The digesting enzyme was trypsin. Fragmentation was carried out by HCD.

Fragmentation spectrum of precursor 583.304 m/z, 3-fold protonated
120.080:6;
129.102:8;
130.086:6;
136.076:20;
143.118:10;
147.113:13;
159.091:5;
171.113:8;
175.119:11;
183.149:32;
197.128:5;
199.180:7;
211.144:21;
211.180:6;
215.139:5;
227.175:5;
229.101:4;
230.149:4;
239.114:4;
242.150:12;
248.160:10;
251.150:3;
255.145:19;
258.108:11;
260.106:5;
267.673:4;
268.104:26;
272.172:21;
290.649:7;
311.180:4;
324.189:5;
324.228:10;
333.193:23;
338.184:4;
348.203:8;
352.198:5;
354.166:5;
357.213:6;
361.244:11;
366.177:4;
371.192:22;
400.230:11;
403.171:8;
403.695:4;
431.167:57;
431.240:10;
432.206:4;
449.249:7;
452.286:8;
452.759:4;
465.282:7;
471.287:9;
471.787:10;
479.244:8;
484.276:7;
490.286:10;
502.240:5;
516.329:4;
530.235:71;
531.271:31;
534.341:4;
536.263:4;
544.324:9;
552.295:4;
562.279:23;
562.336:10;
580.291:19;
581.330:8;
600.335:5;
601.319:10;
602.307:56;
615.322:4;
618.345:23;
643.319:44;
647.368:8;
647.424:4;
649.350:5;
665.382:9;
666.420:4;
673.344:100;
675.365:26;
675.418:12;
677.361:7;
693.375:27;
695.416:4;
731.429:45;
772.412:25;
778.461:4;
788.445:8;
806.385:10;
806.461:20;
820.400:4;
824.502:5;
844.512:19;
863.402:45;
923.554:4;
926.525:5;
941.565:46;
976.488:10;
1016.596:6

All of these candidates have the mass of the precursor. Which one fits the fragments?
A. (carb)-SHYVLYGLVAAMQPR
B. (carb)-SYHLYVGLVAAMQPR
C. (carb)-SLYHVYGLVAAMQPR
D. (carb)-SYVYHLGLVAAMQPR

A, i.e. (carb)-SHYVLYGLVAAMQPR.

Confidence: 99%
Annotation:
673.34: y(6)
530.24: b(4)
431.17: b(3)
602.31: y(5)
863.40: b(7)
643.32: b(5)
531.27: y(4)
268.10: b(2)
772.41: y(7)
272.17: y(2)
136.08: Imm-Y
255.15: y(2)-NH3
242.15: internal VAA
175.12: y(1)
400.23: y(3)
806.39: b(6)
143.12: internal GL-CO
601.32: y(11)-NH3++
976.49: b(8)
171.11: internal GL
403.17: a(3)
260.11: internal MQ
502.24: a(4)
403.70: b(6)++
432.21: b(7)++
615.32: a(5)